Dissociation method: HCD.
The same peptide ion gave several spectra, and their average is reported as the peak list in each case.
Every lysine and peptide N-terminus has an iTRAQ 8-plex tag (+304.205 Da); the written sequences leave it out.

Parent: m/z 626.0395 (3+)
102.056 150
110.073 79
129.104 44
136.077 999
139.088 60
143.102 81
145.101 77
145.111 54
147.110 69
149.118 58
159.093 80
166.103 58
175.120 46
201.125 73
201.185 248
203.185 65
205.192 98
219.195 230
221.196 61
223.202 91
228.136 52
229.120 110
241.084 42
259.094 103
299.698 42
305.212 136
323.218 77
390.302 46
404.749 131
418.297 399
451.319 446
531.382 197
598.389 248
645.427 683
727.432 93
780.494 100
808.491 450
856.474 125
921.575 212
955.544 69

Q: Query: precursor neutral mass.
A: 1875.097 Da, found by subtracting 1.00728 from the m/z and multiplying the difference by 3.

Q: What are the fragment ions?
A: y(1) +K 451.32; y(2) +F 598.39; y(2)++ 299.70; y(3) +E 727.43; y(4) +E 856.47; y(5) +V 955.54; b(1) +L 418.30; b(2) +I 531.38; b(3) +N 645.43; b(4) +Y 808.49; b(5) +L 921.58; a(1) 390.30; a(4) 780.49; internal VE-CO 201.13; internal IN 228.14; internal VE 229.12; internal EE-H2O 241.08; internal EE 259.09; immonium E 102.06; immonium Y 136.08; tag ion 305.21

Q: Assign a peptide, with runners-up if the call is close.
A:
#1 LINYLVEEFK, high, 99%